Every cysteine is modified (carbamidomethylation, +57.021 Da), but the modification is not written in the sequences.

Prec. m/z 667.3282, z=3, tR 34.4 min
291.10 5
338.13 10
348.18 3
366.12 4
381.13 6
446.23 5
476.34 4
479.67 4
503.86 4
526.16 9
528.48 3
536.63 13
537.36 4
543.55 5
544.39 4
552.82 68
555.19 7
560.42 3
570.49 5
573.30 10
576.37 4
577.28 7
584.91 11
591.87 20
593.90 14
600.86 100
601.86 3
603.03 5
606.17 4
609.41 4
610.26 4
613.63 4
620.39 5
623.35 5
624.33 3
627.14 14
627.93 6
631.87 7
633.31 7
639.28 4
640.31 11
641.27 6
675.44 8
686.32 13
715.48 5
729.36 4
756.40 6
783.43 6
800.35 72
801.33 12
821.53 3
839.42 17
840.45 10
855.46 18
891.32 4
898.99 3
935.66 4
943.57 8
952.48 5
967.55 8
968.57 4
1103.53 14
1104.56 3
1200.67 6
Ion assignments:
m/z 291.10: y3 +SGK
m/z 675.44: y6 +IRD
m/z 338.13: y6^2
m/z 446.23: y8^2 +TD
m/z 503.86: y9^2 +D
m/z 1103.53: y10 +P
m/z 1200.67: y11 +P
m/z 600.86: y11^2
m/z 573.30: b5
m/z 686.32: b6 +L
m/z 800.35: b7 +N
m/z 855.46: b15^2
m/z 898.99: b16^2 +S
m/z 591.87: y11-18^2
m/z 783.43: b7-17
m/z 801.33: b7 13C
m/z 1104.56: y10 13C
Top candidate: RDEATLNPPDTDIRDSGK (almost certain)
Modifications: none
Monoisotopic mass: 1998.9607 Da
Precursor mass error: +1.1 ppm
Share of listed intensity explained: 47%
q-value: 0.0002
Observed mass: 1998.963 Da

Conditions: The study's record names Mus musculus and Rattus norvegicus. The sample: material: brain membrane fraction; treatment: affinity purification with anti-GBRA1; method: Orbitrap Elite, CID top10. The sample was digested using trypsin. Fragment m/z values are accurate only to about 0.5.